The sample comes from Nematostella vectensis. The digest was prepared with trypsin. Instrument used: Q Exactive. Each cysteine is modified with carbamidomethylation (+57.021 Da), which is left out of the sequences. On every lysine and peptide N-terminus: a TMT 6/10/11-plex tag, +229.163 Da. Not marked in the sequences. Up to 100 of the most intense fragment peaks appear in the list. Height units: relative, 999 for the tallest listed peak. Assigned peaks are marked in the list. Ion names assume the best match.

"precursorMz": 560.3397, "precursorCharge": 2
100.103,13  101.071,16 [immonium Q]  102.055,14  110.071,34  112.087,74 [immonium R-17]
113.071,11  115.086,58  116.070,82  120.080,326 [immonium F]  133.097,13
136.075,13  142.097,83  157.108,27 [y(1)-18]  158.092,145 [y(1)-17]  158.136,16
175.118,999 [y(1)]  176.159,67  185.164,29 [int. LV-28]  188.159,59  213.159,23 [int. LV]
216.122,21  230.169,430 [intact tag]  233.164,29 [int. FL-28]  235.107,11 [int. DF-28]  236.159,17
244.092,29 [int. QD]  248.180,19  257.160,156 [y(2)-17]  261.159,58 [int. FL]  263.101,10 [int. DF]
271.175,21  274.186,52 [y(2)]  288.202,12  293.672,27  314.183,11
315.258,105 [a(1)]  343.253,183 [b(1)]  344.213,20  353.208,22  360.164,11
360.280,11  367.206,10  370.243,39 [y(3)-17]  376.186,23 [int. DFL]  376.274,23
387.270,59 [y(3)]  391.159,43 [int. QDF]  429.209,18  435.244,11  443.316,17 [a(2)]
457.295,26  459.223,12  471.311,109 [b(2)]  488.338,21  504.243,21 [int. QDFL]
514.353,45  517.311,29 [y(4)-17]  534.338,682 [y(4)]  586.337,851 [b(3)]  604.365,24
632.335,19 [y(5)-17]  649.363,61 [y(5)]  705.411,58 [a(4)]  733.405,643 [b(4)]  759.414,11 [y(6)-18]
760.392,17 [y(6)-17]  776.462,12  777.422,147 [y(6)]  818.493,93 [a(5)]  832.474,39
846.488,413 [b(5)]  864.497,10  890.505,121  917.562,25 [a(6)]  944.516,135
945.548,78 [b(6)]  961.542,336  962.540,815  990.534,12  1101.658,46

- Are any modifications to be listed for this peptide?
  No, none.

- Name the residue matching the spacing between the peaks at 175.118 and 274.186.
  The gap equals 99.068 and corresponds to valine (V), which has a residue mass of 99.068.

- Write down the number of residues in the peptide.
  It has 7 residues.

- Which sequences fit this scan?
  LQDFLVR - confident, 99%

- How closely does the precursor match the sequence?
  Error -0.2 ppm vs. calculated m/z 560.3398.

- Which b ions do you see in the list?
  b1, b2, b3, b4, b5 and b6.

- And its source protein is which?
  1-phosphatidylinositol 4-kinase (NEMVEDRAFT_v1g165173, A7S165), residues 311 to 317 (not unique: other genes encoding it, 1).